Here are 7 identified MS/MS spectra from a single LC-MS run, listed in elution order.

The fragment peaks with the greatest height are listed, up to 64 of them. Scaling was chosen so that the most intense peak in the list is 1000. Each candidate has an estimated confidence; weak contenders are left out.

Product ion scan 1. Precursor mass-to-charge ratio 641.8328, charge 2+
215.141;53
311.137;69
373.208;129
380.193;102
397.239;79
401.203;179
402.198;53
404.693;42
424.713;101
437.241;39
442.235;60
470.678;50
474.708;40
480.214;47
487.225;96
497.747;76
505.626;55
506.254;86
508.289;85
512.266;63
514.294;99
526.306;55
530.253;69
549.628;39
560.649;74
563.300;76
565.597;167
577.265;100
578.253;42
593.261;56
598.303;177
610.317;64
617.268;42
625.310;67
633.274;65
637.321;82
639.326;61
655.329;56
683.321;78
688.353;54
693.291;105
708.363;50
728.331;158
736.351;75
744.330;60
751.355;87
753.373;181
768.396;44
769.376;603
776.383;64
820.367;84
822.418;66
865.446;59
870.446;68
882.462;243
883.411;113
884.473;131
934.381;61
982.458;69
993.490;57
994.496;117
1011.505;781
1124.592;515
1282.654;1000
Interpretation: SAIELNEELHK (prob. 0.99)
Calculated mass: 1281.6565 Da
Explained intensity: 58%
Bond coverage: 6 of 10
Ions assigned: 1282.654 p, 1011.505 y8, 769.376 y6, 1124.592 y9, 882.462 y7, 401.203 b4, 373.208 a4, 994.496 y8-NH3, 380.193 internal ELH, 514.294 b5, 751.355 y6-H2O, 506.254 y8²⁺, 508.289 y4-H2O, 637.321 y5-H2O, 497.747 y8-NH3²⁺, 982.458 b9-NH3, 610.317 b6-H2O, 865.446 y7-NH3, 993.490 y8-H2O, 655.329 y5, 526.306 y4

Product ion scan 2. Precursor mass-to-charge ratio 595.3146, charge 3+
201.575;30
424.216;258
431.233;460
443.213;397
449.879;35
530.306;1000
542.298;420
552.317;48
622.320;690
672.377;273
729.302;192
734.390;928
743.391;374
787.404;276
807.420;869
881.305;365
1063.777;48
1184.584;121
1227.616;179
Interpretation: AVEQLDNKVDAAVQQR (prob. 0.90)
Calculated mass: 1782.9224 Da
Explained intensity: 65%
Bond coverage: 6 of 15
Ions assigned: 530.306 y4, 734.390 y13-NH3²⁺, 807.420 y14²⁺, 622.320 y11²⁺, 431.233 y3, 787.404 y7, 672.377 y6

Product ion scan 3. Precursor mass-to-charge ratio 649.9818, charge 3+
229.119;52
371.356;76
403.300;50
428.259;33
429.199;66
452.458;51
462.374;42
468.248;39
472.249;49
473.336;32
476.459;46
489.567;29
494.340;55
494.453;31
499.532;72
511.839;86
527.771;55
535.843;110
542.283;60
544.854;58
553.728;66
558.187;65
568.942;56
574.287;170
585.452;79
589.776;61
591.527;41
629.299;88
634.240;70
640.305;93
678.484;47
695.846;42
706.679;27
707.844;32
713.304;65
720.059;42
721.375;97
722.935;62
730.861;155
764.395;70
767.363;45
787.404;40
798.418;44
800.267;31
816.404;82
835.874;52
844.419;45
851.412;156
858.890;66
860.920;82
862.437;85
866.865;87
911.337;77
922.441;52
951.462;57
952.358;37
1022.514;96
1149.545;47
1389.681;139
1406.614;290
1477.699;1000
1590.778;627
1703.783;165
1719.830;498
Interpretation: DLELAQEQAVANM[Oxidation]RESK (prob. 0.90)
Calculated mass: 1946.9368 Da
Explained intensity: 38%
Bond coverage: 5 of 16
Ions assigned: 1477.699 y13, 1590.778 y14, 1719.830 y15, 851.412 y7, 542.283 b5, 229.119 b2, 787.404 y7-CH4SO

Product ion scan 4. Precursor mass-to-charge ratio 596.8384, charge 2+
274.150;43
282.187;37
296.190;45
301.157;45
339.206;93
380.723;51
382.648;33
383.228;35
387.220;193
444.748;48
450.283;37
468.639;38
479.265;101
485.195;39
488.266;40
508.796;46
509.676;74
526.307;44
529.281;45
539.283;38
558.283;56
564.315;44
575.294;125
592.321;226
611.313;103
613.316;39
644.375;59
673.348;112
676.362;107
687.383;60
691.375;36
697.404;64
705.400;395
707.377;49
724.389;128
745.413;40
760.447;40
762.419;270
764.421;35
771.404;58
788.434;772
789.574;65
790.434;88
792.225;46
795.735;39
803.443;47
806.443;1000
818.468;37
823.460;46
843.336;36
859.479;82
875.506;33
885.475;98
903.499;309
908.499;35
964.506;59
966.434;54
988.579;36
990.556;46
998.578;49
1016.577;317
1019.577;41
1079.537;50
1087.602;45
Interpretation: GLHAVNITPIAS (prob. 0.90)
Calculated mass: 1191.6612 Da
Explained intensity: 57%
Bond coverage: 6 of 11
Ions assigned: 806.443 b8, 788.434 b8-H2O, 705.400 b7, 1016.577 b10, 903.499 b9, 592.321 b6, 387.220 y4, 575.294 b6-NH3, 885.475 b9-H2O, 687.383 b7-H2O, 998.578 b10-H2O, 508.796 b10²⁺, 1087.602 b11, 488.266 y5, 988.579 a10, 383.228 internal TPIA, 875.506 a9

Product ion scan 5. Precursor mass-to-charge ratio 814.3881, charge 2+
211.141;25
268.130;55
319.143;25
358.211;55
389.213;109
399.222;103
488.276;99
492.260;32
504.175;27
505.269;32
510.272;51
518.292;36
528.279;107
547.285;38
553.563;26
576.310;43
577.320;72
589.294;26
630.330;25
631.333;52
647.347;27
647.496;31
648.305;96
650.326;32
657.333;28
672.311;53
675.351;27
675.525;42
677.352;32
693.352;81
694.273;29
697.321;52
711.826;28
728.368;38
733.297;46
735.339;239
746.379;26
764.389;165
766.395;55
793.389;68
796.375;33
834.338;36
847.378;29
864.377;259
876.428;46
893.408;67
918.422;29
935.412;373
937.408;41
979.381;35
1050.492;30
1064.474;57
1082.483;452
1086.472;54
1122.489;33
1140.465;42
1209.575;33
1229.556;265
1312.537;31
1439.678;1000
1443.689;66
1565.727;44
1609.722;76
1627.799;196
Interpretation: TSPLFFAESC[Carbamidomethyl]VGQGK (prob. 0.99)
Calculated mass: 1626.7712 Da
Explained intensity: 66%
Bond coverage: 9 of 14
Ions assigned: 1439.678 y13, 1082.483 y10, 935.412 y9, 1229.556 y11, 864.377 y8, 735.339 y7, 764.389 b7, 389.213 y4, 528.279 b5-H2O, 399.222 b4, 488.276 y5, 648.305 y6, 693.352 b6, 1064.474 y10-H2O, 268.130 b3-H2O, 358.211 internal PLF, 576.310 internal PLFFA, 1122.489 b10-H2O, 711.826 y13-NH3²⁺, 675.351 b6-H2O, 746.379 b7-H2O, 211.141 internal PL

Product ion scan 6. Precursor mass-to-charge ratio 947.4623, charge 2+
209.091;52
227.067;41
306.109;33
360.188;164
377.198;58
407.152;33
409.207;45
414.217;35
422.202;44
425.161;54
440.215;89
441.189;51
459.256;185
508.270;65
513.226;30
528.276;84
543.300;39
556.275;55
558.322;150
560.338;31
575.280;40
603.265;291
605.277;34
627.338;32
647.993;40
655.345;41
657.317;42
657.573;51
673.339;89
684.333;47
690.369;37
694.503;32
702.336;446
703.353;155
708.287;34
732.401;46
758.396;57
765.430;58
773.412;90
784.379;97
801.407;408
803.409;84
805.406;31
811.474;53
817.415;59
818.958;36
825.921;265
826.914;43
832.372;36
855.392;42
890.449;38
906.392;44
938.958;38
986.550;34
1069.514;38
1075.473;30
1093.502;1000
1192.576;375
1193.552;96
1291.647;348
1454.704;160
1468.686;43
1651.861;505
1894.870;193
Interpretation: DQPVYVVPGNTDTVFDK (prob. 0.99)
Calculated mass: 1892.9156 Da
Explained intensity: 64%
Bond coverage: 8 of 16
Ions assigned: 1093.502 y10, 702.336 b6, 801.407 b7, 1192.576 y11, 1291.647 y12, 603.265 b5, 825.921 y15²⁺, 459.256 internal PVYV, 360.188 internal PVY, 1454.704 y13, 558.322 internal PVYVV, 784.379 b7-NH3, 773.412 a7, 440.215 b4, 508.270 y4, 817.415 y15-NH3²⁺, 684.333 b6-H2O, 409.207 y3, 422.202 b4-H2O, 1468.686 b14-NH3, 227.067 b2-NH3, 575.280 a5, 938.958 p-NH3²⁺, 1069.514 b10

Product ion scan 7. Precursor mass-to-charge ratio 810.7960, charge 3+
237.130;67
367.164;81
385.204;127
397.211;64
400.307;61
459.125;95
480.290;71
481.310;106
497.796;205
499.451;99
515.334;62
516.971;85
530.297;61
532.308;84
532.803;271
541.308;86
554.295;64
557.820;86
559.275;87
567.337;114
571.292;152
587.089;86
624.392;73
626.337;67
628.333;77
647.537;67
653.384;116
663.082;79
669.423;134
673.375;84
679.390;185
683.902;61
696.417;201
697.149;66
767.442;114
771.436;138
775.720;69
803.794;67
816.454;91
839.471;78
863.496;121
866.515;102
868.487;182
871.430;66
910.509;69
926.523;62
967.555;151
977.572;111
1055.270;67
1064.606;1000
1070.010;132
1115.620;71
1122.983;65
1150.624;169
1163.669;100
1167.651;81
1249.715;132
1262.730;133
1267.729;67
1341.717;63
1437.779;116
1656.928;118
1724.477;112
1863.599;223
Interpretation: LQTLAGLPSISSVVPVTFNLVFK (prob. 0.90)
Calculated mass: 2429.3934 Da
Explained intensity: 36%
Bond coverage: 6 of 22
Ions assigned: 1064.606 y9, 532.803 y9²⁺, 868.487 y7, 1150.624 b12-H2O, 967.555 y8, 1262.730 y11, 1249.715 b13-H2O, 385.204 internal PSIS, 863.496 b9-H2O, 767.442 y6, 977.572 b10-NH3, 1163.669 y10, 1267.729 b13

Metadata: Enzyme: trypsin. Acquisition instrument: timsTOF Pro.